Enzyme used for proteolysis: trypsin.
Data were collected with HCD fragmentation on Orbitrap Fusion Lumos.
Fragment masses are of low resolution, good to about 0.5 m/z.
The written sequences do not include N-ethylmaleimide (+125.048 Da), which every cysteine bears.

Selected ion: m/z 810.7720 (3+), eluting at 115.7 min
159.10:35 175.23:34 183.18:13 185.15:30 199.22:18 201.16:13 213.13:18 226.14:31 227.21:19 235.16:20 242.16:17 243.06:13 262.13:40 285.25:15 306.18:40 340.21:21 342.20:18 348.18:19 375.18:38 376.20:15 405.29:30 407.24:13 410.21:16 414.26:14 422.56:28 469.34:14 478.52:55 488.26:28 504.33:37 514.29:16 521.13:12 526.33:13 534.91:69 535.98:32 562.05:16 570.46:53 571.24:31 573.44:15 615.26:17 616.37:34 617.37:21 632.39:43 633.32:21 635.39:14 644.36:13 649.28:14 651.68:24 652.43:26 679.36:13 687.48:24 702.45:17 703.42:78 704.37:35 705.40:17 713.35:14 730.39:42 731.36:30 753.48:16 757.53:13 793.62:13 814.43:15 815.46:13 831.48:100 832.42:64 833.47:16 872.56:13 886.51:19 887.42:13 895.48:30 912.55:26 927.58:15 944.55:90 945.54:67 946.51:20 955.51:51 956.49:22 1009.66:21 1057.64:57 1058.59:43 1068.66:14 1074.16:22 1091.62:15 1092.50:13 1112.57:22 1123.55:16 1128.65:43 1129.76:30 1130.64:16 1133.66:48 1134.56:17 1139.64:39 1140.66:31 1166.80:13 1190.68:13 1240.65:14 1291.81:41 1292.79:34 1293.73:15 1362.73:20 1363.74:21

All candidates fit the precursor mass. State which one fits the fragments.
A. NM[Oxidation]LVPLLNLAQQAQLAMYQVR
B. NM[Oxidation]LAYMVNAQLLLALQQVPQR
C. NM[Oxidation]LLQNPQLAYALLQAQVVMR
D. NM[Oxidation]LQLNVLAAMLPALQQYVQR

C; NM[Oxidation]LLQNPQLAYALLQAQVVMR. b and y ions matched to peaks: 8 for A, 5 for B, 20 for C and 6 for D.

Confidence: 0.99
Interpreted peaks: 175.23 y1; 262.13 b2; 306.18 y2; 375.18 b3; 405.29 y3; 488.26 b4; 504.33 y4; 570.46 b10++; 616.37 b5; 632.39 y5; 633.32 y5 M+1; 687.48 b12++; 703.42 y6; 704.37 y6 M+1; 713.35 b6-NH3; 730.39 b6; 814.43 y7-NH3; 831.48 y7; 832.42 y7 M+1; 944.55 y8; 945.54 y8 M+1; 955.51 b8; 956.49 b8 M+1; 1057.64 y9; 1058.59 y9 M+1; 1068.66 b9; 1128.65 y10 or b20++; 1139.64 b10; 1140.66 b10 M+1; 1291.81 y11; 1292.79 y11 M+1; 1362.73 y12; 1363.74 y12 M+1